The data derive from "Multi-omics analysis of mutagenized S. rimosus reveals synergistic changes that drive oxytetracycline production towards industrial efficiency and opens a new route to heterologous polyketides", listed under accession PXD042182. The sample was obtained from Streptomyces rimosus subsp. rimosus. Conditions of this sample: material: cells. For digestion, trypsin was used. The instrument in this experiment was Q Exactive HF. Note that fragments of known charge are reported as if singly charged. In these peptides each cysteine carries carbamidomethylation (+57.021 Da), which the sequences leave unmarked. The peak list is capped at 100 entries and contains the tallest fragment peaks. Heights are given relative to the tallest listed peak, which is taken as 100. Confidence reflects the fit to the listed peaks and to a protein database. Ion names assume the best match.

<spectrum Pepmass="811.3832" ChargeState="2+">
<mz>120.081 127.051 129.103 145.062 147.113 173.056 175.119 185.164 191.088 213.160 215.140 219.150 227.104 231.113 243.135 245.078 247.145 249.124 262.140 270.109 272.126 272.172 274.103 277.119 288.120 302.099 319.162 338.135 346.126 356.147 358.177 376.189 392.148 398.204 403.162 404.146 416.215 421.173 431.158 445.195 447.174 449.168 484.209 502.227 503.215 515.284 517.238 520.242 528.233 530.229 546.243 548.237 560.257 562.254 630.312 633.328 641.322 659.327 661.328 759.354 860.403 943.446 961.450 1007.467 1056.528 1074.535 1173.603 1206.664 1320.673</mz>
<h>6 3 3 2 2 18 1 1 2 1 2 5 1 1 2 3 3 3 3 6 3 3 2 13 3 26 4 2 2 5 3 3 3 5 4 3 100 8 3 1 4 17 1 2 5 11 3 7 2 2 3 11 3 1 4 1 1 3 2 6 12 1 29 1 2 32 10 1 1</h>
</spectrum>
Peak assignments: [(147.113, "y1 +K"), (262.140, "y2 +D"), (319.162, "y3 +G"), (416.215, "y4 +P"), (515.284, "y5 +V"), (630.312, "y6 +D"), (759.354, "y7 +E"), (860.403, "y8 +T"), (961.450, "y9 +T"), (1074.535, "y10 +I"), (1173.603, "y11 +V"), (1320.673, "y12 +F"), (173.056, "b2 +GD"), (302.099, "b3 +E"), (449.168, "b4 +F"), (548.237, "b5 +V"), (661.328, "b6 +I"), (129.103, "y1-H2O"), (398.204, "y4-H2O"), (943.446, "y9-H2O"), (1056.528, "y10-H2O"), (431.158, "b4-H2O"), (530.229, "b5-H2O"), (145.062, "a2"), (274.103, "a3"), (421.173, "a4"), (520.242, "a5"), (633.328, "a6"), (185.164, "internal-VI-CO"), (213.160, "internal-VI"), (215.140, "internal-IT"), (219.150, "internal-FV-CO"), (245.078, "internal-DE"), (247.145, "internal-FV"), (249.124, "internal-EF-CO"), (270.109, "internal-PGD"), (277.119, "internal-EF"), (346.126, "internal-TED"), (358.177, "internal-EFV-H2O"), (376.189, "internal-EFV"), (392.148, "internal-DEF"), (445.195, "internal-TEDV"), (447.174, "internal-TTED"), (120.081, "immonium F")]
What it could be:
1) GDEFVITTEDVPGDK (secure, 99%)
Theoretical neutral mass: 1620.7519 Da | Matched intensity: 86% | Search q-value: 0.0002 | From protein: Pyruvate kinase (pyk1, A0ABY3YYB1) | Protein positions: 87-101 | Species: Streptomyces rimosus | Order not shown by the fragments: G1-D2